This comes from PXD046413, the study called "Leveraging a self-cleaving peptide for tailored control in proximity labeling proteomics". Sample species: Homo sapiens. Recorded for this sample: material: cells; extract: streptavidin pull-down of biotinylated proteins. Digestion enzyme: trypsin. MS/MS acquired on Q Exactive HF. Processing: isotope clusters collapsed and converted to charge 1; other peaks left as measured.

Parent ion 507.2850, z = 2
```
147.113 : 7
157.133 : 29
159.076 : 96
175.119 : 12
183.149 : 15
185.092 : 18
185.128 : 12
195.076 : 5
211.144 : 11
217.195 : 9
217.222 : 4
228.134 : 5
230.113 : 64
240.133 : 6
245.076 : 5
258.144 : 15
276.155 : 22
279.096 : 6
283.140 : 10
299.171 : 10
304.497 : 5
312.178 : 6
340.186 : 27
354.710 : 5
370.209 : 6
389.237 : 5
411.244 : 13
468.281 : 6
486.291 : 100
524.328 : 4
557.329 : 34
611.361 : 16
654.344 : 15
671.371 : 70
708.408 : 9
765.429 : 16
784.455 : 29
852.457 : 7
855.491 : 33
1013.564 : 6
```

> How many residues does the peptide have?
Peptide length = 10 residues.

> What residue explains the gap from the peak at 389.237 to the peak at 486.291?
Delta = 97.054; match: proline (P) (residue mass 97.053).

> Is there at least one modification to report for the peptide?
No, nothing to report.

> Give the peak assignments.
y(1) at 147.113 | y(2) at 276.155 | y(3) at 389.237 | y(4) at 486.291 | y(5) at 557.329 | y(6) at 671.371 | y(7) at 784.455 | y(8) at 855.491 | b(2) at 159.076 | b(3) at 230.113 | y(2)-18 at 258.144 | y(4)-18 at 468.281 | y(6)-17 at 654.344 | p at 1013.564 | internal-AL-28 at 157.133 | internal-PI-28 at 183.149 | internal-AL at 185.128 | internal-PI at 211.144 | internal-LN at 228.134 | internal-NAP at 283.140 | internal-ALN at 299.171 | internal-PIE at 340.186 | internal-AALN at 370.209

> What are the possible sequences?
SAALNAPIEK, probability 0.99

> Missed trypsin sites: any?
No.

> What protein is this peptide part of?
Methylcrotonoyl-CoA carboxylase beta chain, mitochondrial (MCCC2, Q9HCC0), residues 546 to 555.